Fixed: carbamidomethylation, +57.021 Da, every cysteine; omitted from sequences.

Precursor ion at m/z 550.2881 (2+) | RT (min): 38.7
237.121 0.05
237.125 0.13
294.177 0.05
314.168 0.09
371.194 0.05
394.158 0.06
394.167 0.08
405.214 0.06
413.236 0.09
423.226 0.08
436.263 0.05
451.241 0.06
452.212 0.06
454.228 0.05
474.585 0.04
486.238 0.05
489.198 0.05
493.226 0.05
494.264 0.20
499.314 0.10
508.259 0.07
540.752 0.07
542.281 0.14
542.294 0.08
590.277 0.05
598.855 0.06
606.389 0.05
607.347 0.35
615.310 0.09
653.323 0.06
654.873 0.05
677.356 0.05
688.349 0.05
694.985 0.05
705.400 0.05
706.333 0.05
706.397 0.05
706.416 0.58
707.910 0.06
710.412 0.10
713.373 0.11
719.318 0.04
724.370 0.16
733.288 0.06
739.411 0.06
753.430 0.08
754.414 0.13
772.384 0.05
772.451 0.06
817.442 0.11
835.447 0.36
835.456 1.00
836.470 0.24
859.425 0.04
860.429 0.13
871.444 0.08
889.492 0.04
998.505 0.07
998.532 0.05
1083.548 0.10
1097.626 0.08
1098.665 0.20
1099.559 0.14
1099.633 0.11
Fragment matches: 237.13 is a(2); 294.18 is y(2); 394.16 is b(3); 405.21 is y(3)-H2O; 423.23 is y(3); 493.23 is b(4); 494.26 is y(4); 607.35 is y(5); 677.36 is b(6); 706.42 is y(6); 817.44 is y(7)-H2O; 835.46 is y(7); 998.53 is y(8)
Call: TYEVIAEFK, probability 99%
Modified residues: none
Molecular formula: C52H78N10O16
Error: +1.7 ppm
Bond coverage: 7 of 8
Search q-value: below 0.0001
Organism: Chryseobacterium nematophagum

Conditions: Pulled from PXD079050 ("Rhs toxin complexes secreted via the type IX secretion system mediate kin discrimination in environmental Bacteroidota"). Taxonomy: Chryseobacterium nematophagum. Sample conditions: material: culture supernatant (secreted proteins); time: overnight culture; extract: TCA precipitation. Digested with trypsin. Recorded on timsTOF HT.